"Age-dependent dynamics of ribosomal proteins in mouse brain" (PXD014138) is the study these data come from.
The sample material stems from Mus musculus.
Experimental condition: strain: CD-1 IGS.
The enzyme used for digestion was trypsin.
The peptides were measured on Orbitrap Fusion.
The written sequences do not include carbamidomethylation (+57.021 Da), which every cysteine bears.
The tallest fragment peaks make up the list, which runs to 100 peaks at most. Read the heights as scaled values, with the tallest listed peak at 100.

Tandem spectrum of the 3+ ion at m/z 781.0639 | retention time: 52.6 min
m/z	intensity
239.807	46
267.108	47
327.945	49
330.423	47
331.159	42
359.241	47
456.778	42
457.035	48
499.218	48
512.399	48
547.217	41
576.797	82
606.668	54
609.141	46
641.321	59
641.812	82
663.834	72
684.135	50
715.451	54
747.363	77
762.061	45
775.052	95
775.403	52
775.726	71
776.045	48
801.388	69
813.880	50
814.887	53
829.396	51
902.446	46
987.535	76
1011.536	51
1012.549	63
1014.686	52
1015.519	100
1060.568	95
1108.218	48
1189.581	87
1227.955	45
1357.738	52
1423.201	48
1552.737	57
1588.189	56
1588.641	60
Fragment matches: 359.241 (y(3) +AIR) | 715.451 (y(6) +VKE) | 1060.568 (y(9) +TED) | 663.834 (y(11)++ +HE) | 801.388 (b(7)) | 902.446 (b(8) +T) | 1015.519 (b(9) +L) | 576.797 (b(10)++ +H) | 641.321 (b(11)++ +E) | 813.880 (b(14)++ +TED) | 747.363 (b(13)-H2O++) | 987.535 (a(9)) | 775.403 (precursor-NH3+++)
Hits:
1) LGLMRDDTLHETEDVKEAIR (strong)
Modified residues: none; Chemical formula: C98H165N29O35S; Precursor error: -1.9 ppm; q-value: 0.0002; Protein match: Cytochrome b-c1 complex subunit 7 (Uqcrb, Q9D855); Taxon: Mus musculus; Neutral mass: 2340.170 Da